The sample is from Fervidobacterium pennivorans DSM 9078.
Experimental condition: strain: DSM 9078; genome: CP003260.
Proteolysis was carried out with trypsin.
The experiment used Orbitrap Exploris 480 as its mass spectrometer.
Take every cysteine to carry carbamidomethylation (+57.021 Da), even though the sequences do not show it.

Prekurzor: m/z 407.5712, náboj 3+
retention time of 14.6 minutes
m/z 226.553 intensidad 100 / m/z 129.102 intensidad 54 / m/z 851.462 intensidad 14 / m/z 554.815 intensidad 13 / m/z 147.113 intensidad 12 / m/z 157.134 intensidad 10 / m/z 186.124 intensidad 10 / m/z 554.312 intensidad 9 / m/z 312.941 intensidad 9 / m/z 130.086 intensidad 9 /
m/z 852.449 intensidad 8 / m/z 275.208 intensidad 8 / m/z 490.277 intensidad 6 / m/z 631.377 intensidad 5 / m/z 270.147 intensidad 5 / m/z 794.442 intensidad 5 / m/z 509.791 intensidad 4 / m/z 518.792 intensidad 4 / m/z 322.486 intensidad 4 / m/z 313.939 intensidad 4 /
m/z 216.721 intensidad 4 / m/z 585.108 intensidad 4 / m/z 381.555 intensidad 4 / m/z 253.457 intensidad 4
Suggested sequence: LAGKGYENIKK
Confidence in the match: 99%
Alternative assignments: none
Precursor error: -0.6 ppm
Explained intensity: 45%
Cleavages seen: 8 of 10
Residues the ladder does not order: E7-I9
Fragment matches: y_1 = 147.113, y_2 = 275.208, y_5 = 631.377, y_6 = 794.442, y_7 = 851.462, y_8²⁺ = 490.277, y_9²⁺ = 518.792, y_10²⁺ = 554.312, y_1-H2O = 129.102, y_1-NH3 = 130.086, y_9-H2O²⁺ = 509.791, a_2 = 157.134